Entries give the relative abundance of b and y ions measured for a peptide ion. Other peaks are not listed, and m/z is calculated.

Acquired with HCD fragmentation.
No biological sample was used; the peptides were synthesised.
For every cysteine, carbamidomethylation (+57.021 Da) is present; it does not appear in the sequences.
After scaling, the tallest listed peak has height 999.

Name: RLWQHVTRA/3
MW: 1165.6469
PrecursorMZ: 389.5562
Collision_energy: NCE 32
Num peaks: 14
228.640 60 b3^2
246.156 40 y2
270.192 200 b2
292.169 210 y5^2
292.669 80 b4^2
347.204 749 y3
361.198 80 b5^2
446.272 999 y4
456.272 340 b3
539.307 50 b8^2
583.331 500 y5
584.330 829 b4
711.390 40 y6
721.389 130 b5

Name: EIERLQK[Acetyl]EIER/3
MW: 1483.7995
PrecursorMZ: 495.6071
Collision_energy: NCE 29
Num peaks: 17
175.119 230 y1
209.126 10 y3^2
243.134 50 b2
304.162 170 y2
358.701 80 y5^2
417.246 430 y3
470.267 10 b7^2
528.278 130 b4
546.288 669 y4
557.322 350 y8^2
621.844 999 y9^2
678.386 130 y10^2
716.394 460 y5
769.420 160 b6
844.452 70 y6
957.536 30 y7
1068.568 20 b8

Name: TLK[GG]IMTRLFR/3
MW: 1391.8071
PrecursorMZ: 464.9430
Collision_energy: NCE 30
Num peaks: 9
175.119 40 y1
215.139 60 b2
346.714 20 y5^2
412.234 90 y6^2
435.271 10 y3
457.277 40 b3
468.776 340 y7^2
589.845 999 y8^2
646.387 200 y9^2